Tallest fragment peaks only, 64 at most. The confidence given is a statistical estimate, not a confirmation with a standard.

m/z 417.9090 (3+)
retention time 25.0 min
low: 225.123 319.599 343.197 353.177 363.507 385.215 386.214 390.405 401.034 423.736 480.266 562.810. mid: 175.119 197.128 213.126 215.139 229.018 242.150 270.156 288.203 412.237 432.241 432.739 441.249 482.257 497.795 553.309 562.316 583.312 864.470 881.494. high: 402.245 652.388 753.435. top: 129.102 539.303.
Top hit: KELQTLHNLR (secure)
Modified residues: none; Molecular formula: C54H94N18O16; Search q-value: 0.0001; From protein: Kinesin-1 heavy chain (KIF5B, P33176); Position in protein: 791-800; Taxon: Homo sapiens; Neutral mass: 1250.705 Da
Peak annotations: 175.119 -> y1; 197.128 -> internal-TL-18; 215.139 -> internal-TL; 242.150 -> internal-LQ; 270.156 -> y4^2+; 288.203 -> y2; 343.197 -> internal-LQT; 385.215 -> y3-17; 402.245 -> y3; 412.237 -> precursor-17^3+; 432.241 -> y7-18^2+; 432.739 -> y7-17^2+; 441.249 -> y7^2+; 482.257 -> b4-17; 497.795 -> y8^2+; 539.303 -> y4; 553.309 -> y9-18^2+; 562.316 -> y9^2+; 583.312 -> b5-17; 652.388 -> y5; 753.435 -> y6; 864.470 -> y7-17; 881.494 -> y7

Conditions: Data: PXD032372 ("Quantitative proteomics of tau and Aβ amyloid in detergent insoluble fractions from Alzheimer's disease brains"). Sample organism: Homo sapiens. Protein digestion was performed with Lys-N. These are HCD spectra acquired on Orbitrap Eclipse.